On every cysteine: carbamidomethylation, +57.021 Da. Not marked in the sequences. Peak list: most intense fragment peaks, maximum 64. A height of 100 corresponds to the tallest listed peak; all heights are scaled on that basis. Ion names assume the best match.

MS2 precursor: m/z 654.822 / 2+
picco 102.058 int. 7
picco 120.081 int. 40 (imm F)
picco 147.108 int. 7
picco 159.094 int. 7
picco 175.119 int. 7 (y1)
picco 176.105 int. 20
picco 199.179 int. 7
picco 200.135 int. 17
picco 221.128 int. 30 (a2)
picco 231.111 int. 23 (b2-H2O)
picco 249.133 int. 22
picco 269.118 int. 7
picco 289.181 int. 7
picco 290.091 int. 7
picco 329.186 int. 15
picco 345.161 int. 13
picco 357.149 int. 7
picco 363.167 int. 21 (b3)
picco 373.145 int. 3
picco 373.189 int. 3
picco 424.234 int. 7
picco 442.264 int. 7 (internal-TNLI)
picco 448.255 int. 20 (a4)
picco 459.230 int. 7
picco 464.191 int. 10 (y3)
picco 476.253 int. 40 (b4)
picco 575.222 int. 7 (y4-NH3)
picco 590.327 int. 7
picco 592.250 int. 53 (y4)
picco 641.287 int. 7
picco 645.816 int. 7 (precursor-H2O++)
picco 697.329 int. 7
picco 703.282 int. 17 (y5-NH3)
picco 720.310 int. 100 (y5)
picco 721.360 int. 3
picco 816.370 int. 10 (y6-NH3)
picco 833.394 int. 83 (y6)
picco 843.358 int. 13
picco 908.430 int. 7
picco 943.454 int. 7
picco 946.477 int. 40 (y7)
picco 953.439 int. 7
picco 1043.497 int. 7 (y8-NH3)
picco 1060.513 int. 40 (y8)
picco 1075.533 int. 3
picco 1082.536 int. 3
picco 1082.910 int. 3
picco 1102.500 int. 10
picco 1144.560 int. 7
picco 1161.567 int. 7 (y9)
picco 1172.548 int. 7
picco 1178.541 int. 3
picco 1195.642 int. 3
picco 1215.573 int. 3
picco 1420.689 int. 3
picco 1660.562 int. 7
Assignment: FTNLIQQCER
Confidence in the match: confident, 99%
Chemical formula: C55H89N17O18S
Explained intensity: 68%
Bonds covered: 8 of 9
From protein: Protein SGT1 homolog (LOC101489485, A0A1S2YXL2)
Protein positions: 106-115
Measured neutral mass: 1307.629 Da
Order taken from the database: C8-E9

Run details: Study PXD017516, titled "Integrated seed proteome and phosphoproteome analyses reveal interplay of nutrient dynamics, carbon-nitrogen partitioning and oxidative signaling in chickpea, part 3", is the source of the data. The specimen is from Cicer arietinum. Experimental condition: material: seed; extract: TiO2 phosphopeptide enrichment. The protein sample was treated with trypsin for digestion. Which instrument? TripleTOF 6600.